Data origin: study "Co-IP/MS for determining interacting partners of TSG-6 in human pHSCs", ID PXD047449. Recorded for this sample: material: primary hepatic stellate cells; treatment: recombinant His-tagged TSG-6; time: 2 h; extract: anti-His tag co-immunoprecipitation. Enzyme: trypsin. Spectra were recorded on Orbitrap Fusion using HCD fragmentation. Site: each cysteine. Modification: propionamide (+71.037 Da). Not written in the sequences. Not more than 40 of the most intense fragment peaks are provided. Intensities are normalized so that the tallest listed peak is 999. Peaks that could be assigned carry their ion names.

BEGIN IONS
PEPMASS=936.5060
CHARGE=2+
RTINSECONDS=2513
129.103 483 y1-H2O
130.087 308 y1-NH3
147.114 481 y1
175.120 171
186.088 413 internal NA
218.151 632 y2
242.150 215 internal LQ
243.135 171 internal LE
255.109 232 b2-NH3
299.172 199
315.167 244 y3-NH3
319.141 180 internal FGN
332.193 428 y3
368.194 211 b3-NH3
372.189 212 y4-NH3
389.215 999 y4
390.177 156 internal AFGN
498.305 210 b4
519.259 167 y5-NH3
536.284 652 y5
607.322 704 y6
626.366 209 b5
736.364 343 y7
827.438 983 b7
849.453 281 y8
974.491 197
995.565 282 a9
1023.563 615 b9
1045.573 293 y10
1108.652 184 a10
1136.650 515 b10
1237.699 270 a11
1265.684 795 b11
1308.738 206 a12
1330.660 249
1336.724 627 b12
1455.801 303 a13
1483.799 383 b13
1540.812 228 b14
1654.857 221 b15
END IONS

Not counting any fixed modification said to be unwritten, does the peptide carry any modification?
No, there is none to report.

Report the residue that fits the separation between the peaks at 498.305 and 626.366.
They sit 128.061 apart, and that matches glutamine (Q) (residue mass 128.059).

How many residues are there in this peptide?
Peptide length = 17 residues.

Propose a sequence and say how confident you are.
DRLLQSNPVLEAFGNAK (99%)